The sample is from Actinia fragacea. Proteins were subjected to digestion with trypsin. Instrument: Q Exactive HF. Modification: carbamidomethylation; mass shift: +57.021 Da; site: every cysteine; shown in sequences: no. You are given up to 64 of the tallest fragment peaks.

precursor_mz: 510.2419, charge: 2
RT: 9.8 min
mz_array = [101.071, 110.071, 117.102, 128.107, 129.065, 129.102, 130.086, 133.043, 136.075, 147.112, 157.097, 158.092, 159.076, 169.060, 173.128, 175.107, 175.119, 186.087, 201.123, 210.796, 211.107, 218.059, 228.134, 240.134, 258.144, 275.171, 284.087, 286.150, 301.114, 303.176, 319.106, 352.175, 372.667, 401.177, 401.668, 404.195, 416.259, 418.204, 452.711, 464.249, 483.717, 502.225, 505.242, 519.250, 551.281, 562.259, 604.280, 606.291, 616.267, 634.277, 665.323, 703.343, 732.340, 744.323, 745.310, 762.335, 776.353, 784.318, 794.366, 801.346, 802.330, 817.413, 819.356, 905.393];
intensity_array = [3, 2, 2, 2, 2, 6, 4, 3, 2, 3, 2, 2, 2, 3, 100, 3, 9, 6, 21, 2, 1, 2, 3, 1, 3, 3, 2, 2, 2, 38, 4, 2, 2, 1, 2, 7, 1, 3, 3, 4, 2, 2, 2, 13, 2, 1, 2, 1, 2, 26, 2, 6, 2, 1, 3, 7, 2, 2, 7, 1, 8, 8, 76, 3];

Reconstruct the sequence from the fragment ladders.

The neutral mass is 1018.469 Da for the 2+ precursor at m/z 510.2419.

y-ion series, C-terminus onward, starting at 19.018 (water plus a proton):
y1 175.119: +156.101 = R
y2 303.176: +128.057 = Q
y3 418.204: +115.028 = D
y4 519.250: +101.046 = T
y5 634.277: +115.027 = D
y6 762.335: +128.058 = Q
y7 819.356: +57.021 = G
From the final y ion to the full peptide (MH+): 200.12 = a gap, perhaps L/I + S, or T + V

b ladder (N-terminus first), start = proton (1.007):
b2 201.123: +200.116 = a gap, perhaps L/I + S, or T + V
b3 258.144: +57.021 = G

What the steps support is <200.116>GQDTDQR; they leave the rest open.

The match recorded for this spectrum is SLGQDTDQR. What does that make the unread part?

SL weighs 200.116, for the gap of 200.116.
Total: 1018.468 Da calculated, 1018.469 Da from the precursor.

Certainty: 0.99
Interpreted peaks:
  175.119 y_1+
  303.176 y_2+
  418.204 y_3+
  519.250 y_4+
  634.277 y_5+
  762.335 y_6+
  819.356 y_7+
  201.123 b_2+
  258.144 b_3+
  158.092 y_1-NH3+
  286.150 y_2-NH3+
  401.177 y_3-NH3+
  502.225 y_4-NH3+
  616.267 y_5-H2O+
  744.323 y_6-H2O+
  745.310 y_6-NH3+
  372.667 y_6-H2O++
  801.346 y_7-H2O+
  802.330 y_7-NH3+
  401.668 y_7-NH3++
  240.134 b_3-H2O+
  173.128 a_2+
  186.087 internal GQ
  301.114 internal GQD
  101.071 immonium Q